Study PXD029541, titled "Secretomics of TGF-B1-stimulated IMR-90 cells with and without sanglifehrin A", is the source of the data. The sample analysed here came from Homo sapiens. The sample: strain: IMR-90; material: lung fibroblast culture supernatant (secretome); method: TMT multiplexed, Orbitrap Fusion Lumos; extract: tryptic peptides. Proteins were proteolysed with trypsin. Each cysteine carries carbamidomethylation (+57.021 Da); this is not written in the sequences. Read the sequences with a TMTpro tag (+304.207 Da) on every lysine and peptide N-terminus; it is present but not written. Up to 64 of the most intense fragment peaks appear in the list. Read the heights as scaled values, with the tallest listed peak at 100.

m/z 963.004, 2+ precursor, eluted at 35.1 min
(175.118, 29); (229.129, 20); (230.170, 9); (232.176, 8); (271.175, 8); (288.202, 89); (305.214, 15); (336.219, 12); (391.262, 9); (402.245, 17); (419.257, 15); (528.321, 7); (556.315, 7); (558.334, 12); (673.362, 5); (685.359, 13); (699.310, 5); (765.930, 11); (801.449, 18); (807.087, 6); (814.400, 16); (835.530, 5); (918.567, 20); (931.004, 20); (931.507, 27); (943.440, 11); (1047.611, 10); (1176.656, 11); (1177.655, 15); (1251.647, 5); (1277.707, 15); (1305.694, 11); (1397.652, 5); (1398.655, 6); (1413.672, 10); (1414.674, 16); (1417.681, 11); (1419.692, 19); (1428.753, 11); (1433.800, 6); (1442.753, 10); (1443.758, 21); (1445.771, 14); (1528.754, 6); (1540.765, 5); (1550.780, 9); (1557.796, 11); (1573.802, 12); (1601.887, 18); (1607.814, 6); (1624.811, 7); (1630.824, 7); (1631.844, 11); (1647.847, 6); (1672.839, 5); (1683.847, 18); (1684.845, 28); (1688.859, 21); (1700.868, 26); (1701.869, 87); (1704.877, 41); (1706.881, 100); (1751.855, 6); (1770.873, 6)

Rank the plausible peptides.
NHEEEM(ox)KDLR
Probability correct: 99%

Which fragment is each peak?
mz,ion
288.20,y2
175.12,y1
931.51,parent-CH4SO++ 13C
931.00,parent-CH4SO++
918.57,y5-CH4SO
814.40,b4
419.26,b1
305.21,intact tag
1177.66,y7-CH4SO 13C
685.36,b3
1573.80,b8-CH4SO
943.44,b5
1305.69,y8-CH4SO
1176.66,y7-CH4SO
1047.61,y6-CH4SO
1442.75,y9-CH4SO
391.26,a1
271.18,y2-NH3
528.32,a2
556.32,b2
835.53,y4